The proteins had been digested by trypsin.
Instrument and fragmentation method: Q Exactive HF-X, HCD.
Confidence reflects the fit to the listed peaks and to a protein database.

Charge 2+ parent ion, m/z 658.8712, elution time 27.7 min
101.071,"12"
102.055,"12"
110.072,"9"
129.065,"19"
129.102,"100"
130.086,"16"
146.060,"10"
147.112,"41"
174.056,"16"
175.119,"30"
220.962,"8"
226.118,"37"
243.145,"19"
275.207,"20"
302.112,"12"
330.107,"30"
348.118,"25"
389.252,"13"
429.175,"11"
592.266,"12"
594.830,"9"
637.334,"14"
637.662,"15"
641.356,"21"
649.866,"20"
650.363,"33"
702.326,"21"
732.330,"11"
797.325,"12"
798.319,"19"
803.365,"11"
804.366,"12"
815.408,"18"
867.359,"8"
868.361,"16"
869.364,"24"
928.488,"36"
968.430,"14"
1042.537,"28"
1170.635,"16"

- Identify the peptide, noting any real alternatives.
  {"EMVRADLINKK": 0.99}

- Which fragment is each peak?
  {"y1": 147.11, "y2": 275.21, "y3": 389.25, "b6": 702.33, "b7": 815.41, "b8": 928.49, "b9": 1042.54, "b10": 1170.64, "y1-H2O": 129.10, "y1-NH3": 130.09, "a1": 102.06, "p-H2O^2": 649.87, "p-NH3^2": 650.36}